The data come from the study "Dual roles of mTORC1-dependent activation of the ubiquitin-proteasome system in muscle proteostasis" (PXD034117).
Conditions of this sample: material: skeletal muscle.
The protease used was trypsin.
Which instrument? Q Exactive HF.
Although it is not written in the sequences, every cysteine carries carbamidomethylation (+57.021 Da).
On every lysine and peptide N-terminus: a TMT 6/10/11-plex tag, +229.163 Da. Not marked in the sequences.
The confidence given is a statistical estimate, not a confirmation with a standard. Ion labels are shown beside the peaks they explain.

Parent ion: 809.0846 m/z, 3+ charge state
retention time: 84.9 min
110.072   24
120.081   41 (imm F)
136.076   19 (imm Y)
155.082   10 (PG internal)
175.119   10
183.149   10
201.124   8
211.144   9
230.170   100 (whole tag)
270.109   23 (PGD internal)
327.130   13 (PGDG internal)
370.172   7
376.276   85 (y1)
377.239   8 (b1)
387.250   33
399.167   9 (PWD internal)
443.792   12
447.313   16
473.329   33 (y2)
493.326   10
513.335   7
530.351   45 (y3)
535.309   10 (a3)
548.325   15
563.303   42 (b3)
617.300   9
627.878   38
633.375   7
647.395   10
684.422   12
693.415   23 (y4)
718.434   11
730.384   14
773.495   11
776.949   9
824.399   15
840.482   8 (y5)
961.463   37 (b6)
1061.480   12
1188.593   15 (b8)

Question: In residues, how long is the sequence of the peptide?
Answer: Residue count: 18.

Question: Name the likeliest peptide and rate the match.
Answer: FGEPWDLNPGDGAFYGPK
Probability: 99%